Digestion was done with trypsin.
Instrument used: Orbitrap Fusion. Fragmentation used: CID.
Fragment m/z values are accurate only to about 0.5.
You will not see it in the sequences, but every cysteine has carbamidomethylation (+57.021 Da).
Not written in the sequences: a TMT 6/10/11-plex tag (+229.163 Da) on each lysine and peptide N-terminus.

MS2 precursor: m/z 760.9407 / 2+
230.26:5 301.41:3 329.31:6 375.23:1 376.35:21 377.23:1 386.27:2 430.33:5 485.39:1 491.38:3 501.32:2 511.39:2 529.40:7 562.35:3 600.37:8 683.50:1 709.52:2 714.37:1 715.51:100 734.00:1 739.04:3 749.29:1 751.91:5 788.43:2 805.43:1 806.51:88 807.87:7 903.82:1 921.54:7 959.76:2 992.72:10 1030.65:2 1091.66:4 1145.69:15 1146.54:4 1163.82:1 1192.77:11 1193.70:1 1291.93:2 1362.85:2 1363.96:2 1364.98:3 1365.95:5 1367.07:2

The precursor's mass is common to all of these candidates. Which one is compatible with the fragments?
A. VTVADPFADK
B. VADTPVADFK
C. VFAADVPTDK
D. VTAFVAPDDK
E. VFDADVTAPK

Answer: A
How many b and y ions match? 17 for A, 5 for B, 8 for C, 9 for D and 5 for E.

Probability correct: 99%
Annotated peaks: {"y1": 376.35, "y2": 491.38, "y3": 562.35, "y4": 709.52, "y5": 806.51, "y6": 921.54, "y7": 992.72, "y8": 1091.66, "y9": 1192.77, "b1": 329.31, "b2": 430.33, "b3": 529.40, "b4": 600.37, "b5": 715.51, "b8": 1030.65, "b9": 1145.69, "b3-H2O": 511.39, "a1": 301.41, "p-H2O²⁺": 751.91, "y1 iso1": 377.23, "b9 iso1": 1146.54, "y9 iso1": 1193.70}